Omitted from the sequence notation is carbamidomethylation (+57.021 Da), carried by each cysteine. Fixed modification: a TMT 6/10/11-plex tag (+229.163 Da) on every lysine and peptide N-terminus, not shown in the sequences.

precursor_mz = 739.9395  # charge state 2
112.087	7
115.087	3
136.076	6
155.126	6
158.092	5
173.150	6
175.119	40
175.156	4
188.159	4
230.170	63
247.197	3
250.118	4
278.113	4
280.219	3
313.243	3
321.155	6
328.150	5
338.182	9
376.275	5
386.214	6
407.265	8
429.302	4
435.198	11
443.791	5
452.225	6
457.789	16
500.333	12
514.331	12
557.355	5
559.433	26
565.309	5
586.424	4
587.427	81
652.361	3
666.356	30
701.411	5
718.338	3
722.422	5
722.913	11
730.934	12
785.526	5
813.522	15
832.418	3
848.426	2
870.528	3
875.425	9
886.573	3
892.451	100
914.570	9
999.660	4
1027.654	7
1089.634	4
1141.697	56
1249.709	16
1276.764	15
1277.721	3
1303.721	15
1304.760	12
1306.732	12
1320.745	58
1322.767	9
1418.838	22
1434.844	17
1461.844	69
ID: KPETINYR
Estimated probability: 99%
PTMs: only the fixed ones | Formula: C61[13C]8H113N15[15N]2O18 | Calculated monoisotopic mass: 1477.8659 Da | Share of listed intensity explained: 64% | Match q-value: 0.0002 | Precursor neutral mass: 1477.864 Da | Residues whose order the peaks leave open: P2-E3
Annotation: {"immonium R-NH3": 112.087, "immonium Y": 136.076, "y(1)-NH3": 158.092, "y(1)": 175.119, "cleaved tag": 230.170, "NY-CO internal": 250.118, "NY internal": 278.113, "y(2)-NH3": 321.155, "PET internal": 328.150, "y(2)": 338.182, "y(3)-NH3": 435.198, "y(3)": 452.225, "b(4) 2+": 457.789, "b(5) 2+": 514.331, "a(1)": 559.433, "y(4)": 565.309, "b(1)": 587.427, "y(5)": 666.356, "PETINY internal": 718.338, "precursor-H2O 2+": 730.934, "a(3)": 785.526, "b(3)": 813.522, "y(7)-NH3": 875.425, "a(4)": 886.573, "y(7)": 892.451, "b(4)": 914.570, "a(5)": 999.660, "b(5)": 1027.654, "b(6)": 1141.697, "a(7)": 1276.764, "b(7)": 1304.760}

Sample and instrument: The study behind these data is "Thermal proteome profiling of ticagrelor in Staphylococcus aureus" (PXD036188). This one is from Staphylococcus aureus. Conditions of this sample: tmt mix: ticagrelor doses and temperatures (2D thermal proteome profiling). The proteins were cleaved with trypsin. Instrument used: Q Exactive.